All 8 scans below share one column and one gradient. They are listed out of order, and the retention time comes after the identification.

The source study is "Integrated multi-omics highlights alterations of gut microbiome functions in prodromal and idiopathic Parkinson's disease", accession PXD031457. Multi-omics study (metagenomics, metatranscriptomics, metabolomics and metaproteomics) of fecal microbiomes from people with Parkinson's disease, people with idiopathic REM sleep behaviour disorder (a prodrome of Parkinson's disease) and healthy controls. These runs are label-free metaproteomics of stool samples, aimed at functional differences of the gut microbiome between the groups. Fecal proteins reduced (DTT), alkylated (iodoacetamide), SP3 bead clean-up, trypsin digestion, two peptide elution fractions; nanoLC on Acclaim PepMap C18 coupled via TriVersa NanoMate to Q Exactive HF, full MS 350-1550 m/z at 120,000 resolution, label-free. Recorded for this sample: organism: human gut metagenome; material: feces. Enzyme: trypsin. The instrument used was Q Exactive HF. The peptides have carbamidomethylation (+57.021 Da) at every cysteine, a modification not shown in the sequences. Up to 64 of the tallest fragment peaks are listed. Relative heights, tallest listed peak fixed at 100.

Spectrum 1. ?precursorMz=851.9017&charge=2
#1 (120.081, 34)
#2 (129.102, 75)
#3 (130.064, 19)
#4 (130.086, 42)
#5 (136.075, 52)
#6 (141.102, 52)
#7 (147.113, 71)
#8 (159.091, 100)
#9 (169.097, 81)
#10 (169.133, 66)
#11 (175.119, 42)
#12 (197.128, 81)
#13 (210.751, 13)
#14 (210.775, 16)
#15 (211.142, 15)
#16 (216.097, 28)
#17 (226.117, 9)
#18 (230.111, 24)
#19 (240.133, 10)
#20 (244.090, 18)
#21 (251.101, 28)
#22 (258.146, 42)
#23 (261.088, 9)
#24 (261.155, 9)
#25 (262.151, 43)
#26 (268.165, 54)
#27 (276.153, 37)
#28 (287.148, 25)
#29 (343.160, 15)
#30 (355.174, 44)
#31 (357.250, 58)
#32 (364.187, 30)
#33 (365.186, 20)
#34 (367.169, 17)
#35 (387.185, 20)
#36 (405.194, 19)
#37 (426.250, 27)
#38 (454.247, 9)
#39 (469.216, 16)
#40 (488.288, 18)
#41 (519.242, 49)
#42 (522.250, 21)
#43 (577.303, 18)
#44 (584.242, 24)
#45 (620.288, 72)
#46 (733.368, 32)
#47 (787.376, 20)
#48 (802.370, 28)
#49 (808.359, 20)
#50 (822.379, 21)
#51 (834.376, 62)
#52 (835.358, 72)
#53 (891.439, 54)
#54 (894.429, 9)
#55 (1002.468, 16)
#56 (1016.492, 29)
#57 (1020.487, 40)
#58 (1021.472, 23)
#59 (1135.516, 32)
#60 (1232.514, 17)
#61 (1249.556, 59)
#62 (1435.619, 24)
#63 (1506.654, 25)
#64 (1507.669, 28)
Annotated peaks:
m/z 147.113: y1 +K
m/z 276.153: y2 +E
m/z 405.194: y3 +E
m/z 519.242: y4 +N
m/z 620.288: y5 +T
m/z 733.368: y6 +L
m/z 891.439: y8 +GT
m/z 1020.487: y9 +E
m/z 1135.516: y10 +D
m/z 1249.556: y11 +N
m/z 1435.619: y12 +W
m/z 1506.654: y13 +A
m/z 802.370: y14²⁺ +P
m/z 197.128: b2 +VP
m/z 268.165: b3 +A
m/z 454.247: b4 +W
m/z 129.102: y1-H2O
m/z 130.086: y1-NH3
m/z 258.146: y2-H2O
m/z 387.185: y3-H2O
m/z 1002.468: y9-H2O
m/z 1232.514: y11-NH3
m/z 169.133: a2
m/z 426.250: a4
m/z 141.102: PA-CO internal
m/z 169.097: PA internal
m/z 216.097: TN internal
m/z 244.090: NE internal
m/z 355.174: PAW internal
m/z 469.216: PAWN internal
m/z 584.242: PAWND internal
m/z 159.091: imm(W)
m/z 1507.669: y13 iso1
Candidates, best first:
1. VPAWNDEGTLTNEEK | 99%
RT: 63.1 min

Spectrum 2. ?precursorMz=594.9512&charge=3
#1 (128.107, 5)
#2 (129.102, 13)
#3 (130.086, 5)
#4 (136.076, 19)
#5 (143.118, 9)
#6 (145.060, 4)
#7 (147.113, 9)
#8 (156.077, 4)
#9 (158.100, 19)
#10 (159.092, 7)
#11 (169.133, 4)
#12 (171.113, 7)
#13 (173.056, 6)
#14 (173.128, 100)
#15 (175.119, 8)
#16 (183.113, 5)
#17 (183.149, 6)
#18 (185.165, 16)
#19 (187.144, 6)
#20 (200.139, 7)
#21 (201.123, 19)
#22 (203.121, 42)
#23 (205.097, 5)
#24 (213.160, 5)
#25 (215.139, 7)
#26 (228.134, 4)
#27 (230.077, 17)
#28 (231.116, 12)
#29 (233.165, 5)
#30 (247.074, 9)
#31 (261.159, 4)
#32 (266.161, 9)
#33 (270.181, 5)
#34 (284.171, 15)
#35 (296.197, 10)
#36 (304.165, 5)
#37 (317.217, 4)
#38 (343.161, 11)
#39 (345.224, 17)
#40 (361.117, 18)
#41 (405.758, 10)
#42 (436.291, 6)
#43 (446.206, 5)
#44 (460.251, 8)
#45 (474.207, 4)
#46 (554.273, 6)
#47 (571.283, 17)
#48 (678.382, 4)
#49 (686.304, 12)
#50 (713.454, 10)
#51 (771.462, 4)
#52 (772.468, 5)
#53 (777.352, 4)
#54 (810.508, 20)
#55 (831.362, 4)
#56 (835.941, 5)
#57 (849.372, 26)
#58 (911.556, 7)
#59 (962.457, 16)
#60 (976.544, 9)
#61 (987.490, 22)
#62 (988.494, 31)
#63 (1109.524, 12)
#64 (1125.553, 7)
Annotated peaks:
m/z 147.113: y1 +K
m/z 284.171: y2 +H
m/z 571.283: y5 +GTE
m/z 686.304: y6 +D
m/z 849.372: y7 +Y
m/z 962.457: y8 +I
m/z 1109.524: y9 +F
m/z 201.123: b2 +SL
m/z 129.102: y1-H2O
m/z 130.086: y1-NH3
m/z 266.161: y2-H2O
m/z 831.362: y7-H2O
m/z 183.113: b2-H2O
m/z 173.128: a2
m/z 343.161: DNL internal
m/z 361.117: MDN internal
m/z 136.076: imm(Y)
Candidates, best first:
1. SLMDNLFIYDGTEHK | 99%
Looks chimeric with: MVVTLIHPIAMDDGLR, 3+, precursor 594.32. Ions: y1 175.119, b2 231.116, y3 345.224, y4 460.251, y7 777.352, y9 987.490
RT: 99.6 min

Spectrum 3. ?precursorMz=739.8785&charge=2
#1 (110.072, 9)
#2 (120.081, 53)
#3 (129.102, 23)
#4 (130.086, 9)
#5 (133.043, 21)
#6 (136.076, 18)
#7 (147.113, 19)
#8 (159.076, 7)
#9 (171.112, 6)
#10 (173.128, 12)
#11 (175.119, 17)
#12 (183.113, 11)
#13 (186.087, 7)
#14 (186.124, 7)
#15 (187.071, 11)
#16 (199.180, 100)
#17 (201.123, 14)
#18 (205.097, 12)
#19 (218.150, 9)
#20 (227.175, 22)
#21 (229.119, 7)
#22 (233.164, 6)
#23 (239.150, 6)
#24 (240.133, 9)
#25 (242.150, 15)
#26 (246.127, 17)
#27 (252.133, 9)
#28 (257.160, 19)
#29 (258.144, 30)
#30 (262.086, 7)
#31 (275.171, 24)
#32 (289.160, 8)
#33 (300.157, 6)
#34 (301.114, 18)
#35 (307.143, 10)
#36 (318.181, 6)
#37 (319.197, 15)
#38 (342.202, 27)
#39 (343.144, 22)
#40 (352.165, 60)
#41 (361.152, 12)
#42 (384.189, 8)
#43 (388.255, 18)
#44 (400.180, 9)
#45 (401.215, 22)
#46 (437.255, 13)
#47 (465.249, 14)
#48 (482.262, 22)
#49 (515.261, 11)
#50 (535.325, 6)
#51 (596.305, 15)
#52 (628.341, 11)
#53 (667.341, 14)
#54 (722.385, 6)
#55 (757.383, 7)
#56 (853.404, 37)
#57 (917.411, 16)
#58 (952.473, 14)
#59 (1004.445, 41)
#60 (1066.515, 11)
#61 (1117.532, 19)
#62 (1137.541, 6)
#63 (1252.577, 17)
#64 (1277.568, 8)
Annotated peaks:
m/z 147.113: y1 +K
m/z 218.150: y2 +A
m/z 319.197: y3 +T
m/z 482.262: y4 +Y
m/z 596.305: y5 +N
m/z 667.341: y6 +A
m/z 853.404: y8 +DA
m/z 952.473: y9 +V
m/z 1066.515: y10 +N
m/z 1252.577: y12 +DA
m/z 227.175: b2 +LI
m/z 342.202: b3 +D
m/z 129.102: y1-H2O
m/z 130.086: y1-NH3
m/z 201.123: y2-NH3
m/z 199.180: a2
m/z 300.157: IDA internal
m/z 301.114: DAN internal
m/z 400.180: DANV internal
m/z 136.076: imm(Y)
Candidates, best first:
1. LIDANVDAANYTAK | 99%
Looks chimeric with: VTCLSCELNPER, 2+, precursor 739.34. Ions: y1 175.119, b3 361.152, y3 401.215, y4 515.261, y5 628.341, y6 757.383, y7 917.411, y8 1004.445, y9 1117.532, y10 1277.568
RT: 59.4 min

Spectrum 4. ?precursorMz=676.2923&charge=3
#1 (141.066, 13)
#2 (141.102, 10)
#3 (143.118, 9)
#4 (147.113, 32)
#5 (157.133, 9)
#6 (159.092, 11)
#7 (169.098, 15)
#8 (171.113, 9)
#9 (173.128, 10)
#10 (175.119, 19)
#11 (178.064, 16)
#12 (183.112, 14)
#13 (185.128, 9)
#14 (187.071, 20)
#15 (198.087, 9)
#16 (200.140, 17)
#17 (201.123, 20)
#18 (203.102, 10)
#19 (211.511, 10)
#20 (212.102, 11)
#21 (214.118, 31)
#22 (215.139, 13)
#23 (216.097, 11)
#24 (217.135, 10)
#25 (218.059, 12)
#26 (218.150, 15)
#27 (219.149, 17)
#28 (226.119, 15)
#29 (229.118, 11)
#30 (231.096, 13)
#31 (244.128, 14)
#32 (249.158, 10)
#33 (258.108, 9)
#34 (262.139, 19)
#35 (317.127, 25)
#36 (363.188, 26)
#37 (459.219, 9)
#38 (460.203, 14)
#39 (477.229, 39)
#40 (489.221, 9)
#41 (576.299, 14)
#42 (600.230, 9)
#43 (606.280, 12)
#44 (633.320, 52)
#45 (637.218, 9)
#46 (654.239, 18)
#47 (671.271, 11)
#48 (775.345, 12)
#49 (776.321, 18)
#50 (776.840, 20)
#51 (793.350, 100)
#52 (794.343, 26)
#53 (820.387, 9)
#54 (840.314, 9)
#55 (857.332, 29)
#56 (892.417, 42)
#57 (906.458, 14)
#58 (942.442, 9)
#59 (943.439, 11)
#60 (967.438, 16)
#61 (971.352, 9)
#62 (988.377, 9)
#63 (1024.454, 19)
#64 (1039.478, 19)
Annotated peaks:
m/z 147.113: y1 +K
m/z 262.139: y2 +D
m/z 363.188: y3 +T
m/z 477.229: y4 +N
m/z 576.299: y5 +V
m/z 633.320: y6 +G
m/z 793.350: y7 +C
m/z 892.417: y8 +V
m/z 1039.478: y9 +F
m/z 187.071: b2 +AD
m/z 258.108: b3 +A
m/z 671.271: b7
m/z 857.332: b9 +AD
m/z 988.377: b10 +M
m/z 244.128: y2-H2O
m/z 459.219: y4-H2O
m/z 460.203: y4-NH3
m/z 775.345: y7-H2O
m/z 776.321: y7-NH3
m/z 840.314: b9-NH3
m/z 971.352: b10-NH3
m/z 198.087: NT-H2O internal
m/z 214.118: VN internal
m/z 216.097: NT internal
m/z 218.059: CG internal
m/z 317.127: VCG internal
Candidates, best first:
1. ADANGNQADMFVCGVNTDK | 99%
RT: 65.7 min

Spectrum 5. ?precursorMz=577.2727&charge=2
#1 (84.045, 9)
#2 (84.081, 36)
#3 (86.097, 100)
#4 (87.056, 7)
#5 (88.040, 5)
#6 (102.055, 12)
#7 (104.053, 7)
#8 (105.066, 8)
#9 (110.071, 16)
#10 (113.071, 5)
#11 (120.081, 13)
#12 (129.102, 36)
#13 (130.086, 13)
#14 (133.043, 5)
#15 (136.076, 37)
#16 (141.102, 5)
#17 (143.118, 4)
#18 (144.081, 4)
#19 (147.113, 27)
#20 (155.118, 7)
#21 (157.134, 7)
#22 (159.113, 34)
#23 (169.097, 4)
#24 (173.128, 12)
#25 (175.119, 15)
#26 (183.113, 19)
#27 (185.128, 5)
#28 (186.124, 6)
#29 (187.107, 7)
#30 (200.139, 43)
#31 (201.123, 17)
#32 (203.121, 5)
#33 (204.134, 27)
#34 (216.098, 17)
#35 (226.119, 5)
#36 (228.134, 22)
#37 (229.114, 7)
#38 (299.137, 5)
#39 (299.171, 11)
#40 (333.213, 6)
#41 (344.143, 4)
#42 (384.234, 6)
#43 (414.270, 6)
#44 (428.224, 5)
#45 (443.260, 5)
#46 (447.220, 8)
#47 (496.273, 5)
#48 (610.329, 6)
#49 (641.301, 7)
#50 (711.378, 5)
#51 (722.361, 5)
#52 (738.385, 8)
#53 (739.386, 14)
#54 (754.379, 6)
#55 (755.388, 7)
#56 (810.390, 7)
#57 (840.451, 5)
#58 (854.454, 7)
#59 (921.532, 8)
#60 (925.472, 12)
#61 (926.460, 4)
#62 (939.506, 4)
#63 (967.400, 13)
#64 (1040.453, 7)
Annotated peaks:
m/z 147.113: y1 +K
m/z 333.213: y3 +SV
m/z 496.273: y4 +Y
m/z 610.329: y5 +N
m/z 810.390: y7 +AE
m/z 1040.453: y9 +DD
m/z 229.114: b2 +LD
m/z 344.143: b3 +D
m/z 129.102: y1-H2O
m/z 130.086: y1-NH3
m/z 201.123: a2
m/z 84.045: imm(E-H2O)
m/z 84.081: imm(K-NH3)
m/z 86.097: imm(L/I)
m/z 87.056: imm(N)
m/z 88.040: imm(D)
m/z 102.055: imm(E)
m/z 136.076: imm(Y)
Candidates, best first:
1. LDDAENYSVK | 99%
RT: 35.9 min

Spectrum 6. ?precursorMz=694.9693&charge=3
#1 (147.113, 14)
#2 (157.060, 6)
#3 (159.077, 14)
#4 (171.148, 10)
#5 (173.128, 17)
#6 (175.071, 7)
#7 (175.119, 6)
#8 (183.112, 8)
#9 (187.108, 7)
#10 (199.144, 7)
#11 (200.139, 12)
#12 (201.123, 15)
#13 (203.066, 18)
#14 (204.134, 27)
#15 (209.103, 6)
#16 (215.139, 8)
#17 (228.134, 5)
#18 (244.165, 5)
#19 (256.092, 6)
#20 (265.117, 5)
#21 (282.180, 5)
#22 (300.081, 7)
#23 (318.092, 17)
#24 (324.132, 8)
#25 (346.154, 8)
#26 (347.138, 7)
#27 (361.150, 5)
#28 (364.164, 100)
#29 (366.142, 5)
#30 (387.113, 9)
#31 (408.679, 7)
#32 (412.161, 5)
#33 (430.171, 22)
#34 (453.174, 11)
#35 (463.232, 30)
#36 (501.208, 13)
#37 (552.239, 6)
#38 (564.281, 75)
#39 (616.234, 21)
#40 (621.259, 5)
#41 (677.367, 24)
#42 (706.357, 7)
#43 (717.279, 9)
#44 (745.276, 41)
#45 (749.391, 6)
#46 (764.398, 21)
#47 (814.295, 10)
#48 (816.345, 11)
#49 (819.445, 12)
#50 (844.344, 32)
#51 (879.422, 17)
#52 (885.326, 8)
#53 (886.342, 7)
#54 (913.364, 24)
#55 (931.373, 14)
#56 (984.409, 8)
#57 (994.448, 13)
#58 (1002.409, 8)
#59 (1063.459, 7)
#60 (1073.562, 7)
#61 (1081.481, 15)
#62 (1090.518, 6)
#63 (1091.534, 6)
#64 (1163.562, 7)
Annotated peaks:
m/z 147.113: y1 +K
m/z 204.134: y2 +G
m/z 364.164: y3 +C
m/z 463.232: y4 +V
m/z 564.281: y5 +T
m/z 677.367: y6 +I
m/z 764.398: y7 +S
m/z 879.422: y8 +D
m/z 994.448: y9 +D
m/z 1081.481: y10 +S
m/z 430.171: b3 +YEH
m/z 501.208: b4 +A
m/z 616.234: b5 +D
m/z 745.276: b6 +E
m/z 844.344: b7 +V
m/z 931.373: b8 +S
m/z 1002.409: b9 +A
m/z 187.108: y2-NH3
m/z 346.154: y3-H2O
m/z 347.138: y3-NH3
m/z 412.161: b3-H2O
m/z 913.364: b8-H2O
m/z 984.409: b9-H2O
m/z 265.117: a2
m/z 717.279: a6
m/z 816.345: a7
m/z 159.077: SA internal
m/z 173.128: SI-CO internal
m/z 175.071: SD-CO internal
m/z 183.112: SI-H2O internal
m/z 201.123: SI internal
m/z 203.066: SD internal
m/z 209.103: HA internal
m/z 215.139: IT internal
m/z 300.081: SDD-H2O internal
m/z 318.092: SDD internal
m/z 324.132: HAD internal
m/z 453.174: EHAD internal
Candidates, best first:
1. YEHADEVSASDDSITVCGK | 99%
RT: 54.5 min

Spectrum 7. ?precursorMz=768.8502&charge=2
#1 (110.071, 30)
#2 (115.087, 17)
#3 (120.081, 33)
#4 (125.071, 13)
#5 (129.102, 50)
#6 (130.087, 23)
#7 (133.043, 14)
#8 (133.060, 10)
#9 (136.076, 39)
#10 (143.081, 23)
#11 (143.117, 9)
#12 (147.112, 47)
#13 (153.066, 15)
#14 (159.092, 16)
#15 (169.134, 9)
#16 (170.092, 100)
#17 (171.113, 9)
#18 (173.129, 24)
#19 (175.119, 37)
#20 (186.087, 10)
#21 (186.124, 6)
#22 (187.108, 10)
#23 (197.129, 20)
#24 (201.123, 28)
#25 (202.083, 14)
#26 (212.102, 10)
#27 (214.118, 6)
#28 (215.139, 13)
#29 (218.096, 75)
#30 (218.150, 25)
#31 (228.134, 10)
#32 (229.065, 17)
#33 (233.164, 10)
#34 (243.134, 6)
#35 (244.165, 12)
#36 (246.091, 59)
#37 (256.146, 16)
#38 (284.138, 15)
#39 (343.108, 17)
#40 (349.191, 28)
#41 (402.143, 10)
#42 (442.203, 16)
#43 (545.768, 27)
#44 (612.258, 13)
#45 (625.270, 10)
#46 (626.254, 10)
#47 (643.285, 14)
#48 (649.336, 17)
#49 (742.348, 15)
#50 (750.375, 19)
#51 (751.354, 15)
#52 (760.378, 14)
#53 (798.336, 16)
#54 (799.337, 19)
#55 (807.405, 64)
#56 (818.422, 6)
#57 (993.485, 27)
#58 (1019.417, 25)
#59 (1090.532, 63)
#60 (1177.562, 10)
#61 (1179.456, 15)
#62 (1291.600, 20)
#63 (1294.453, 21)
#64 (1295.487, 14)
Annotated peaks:
m/z 147.112: y1 +K
m/z 218.150: y2 +A
m/z 349.191: y3 +M
m/z 649.336: y6 +SNV
m/z 750.375: y7 +T
m/z 807.405: y8 +G
m/z 993.485: y9 +W
m/z 1090.532: y10 +P
m/z 545.768: y10²⁺
m/z 1177.562: y11 +S
m/z 1291.600: y13 +GG
m/z 246.091: b2 +NM
m/z 129.102: y1-H2O
m/z 130.087: y1-NH3
m/z 201.123: y2-NH3
m/z 229.065: b2-NH3
m/z 343.108: b4-NH3
m/z 218.096: a2
m/z 186.124: NV-CO internal
m/z 202.083: SN internal
m/z 214.118: NV internal
m/z 256.146: PW-CO internal
m/z 284.138: PW internal
m/z 643.285: PWGTSN internal
m/z 159.092: imm(W)
Candidates, best first:
1. NMGGSPWGTSNVMAK | 99%
RT: 65.8 min

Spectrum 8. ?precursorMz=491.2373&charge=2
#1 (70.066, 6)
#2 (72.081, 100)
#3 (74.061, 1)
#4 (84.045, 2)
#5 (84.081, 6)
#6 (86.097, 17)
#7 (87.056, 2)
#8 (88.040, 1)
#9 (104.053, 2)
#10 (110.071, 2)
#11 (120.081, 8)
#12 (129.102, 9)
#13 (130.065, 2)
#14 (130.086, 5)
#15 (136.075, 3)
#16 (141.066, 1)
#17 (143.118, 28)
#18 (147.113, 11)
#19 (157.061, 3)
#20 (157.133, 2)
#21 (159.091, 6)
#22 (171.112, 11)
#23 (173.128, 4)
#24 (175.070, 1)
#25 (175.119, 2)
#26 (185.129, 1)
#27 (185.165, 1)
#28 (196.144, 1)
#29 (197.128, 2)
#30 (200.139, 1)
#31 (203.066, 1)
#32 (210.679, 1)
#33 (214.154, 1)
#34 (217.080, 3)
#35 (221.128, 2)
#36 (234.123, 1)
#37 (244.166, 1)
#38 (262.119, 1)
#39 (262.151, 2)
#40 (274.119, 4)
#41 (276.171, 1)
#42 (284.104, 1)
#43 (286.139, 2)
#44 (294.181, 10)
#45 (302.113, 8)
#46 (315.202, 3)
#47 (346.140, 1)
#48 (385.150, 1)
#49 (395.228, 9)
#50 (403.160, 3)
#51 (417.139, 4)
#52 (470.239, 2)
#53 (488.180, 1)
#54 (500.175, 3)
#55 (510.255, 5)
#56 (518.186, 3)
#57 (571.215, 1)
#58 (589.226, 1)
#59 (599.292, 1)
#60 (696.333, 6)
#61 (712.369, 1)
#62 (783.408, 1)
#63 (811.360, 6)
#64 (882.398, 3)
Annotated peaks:
m/z 147.113: y1 +K
m/z 294.181: y2 +F
m/z 395.228: y3 +T
m/z 510.255: y4 +D
m/z 696.333: y5 +W
m/z 811.360: y6 +D
m/z 882.398: y7 +A
m/z 171.112: b2 +VA
m/z 286.139: b3 +D
m/z 129.102: y1-H2O
m/z 130.086: y1-NH3
m/z 276.171: y2-H2O
m/z 143.118: a2
m/z 217.080: DT internal
m/z 274.119: DW-CO internal
m/z 302.113: DW internal
m/z 385.150: WDT-H2O internal
m/z 403.160: WDT internal
m/z 417.139: DWD internal
m/z 488.180: ADWD internal
m/z 518.186: DWDT internal
m/z 72.081: imm(V)
m/z 74.061: imm(T)
m/z 84.081: imm(K-NH3)
m/z 88.040: imm(D)
m/z 120.081: imm(F)
m/z 159.091: imm(W)
Candidates, best first:
1. VADWDTFK | 99%
RT: 61.7 min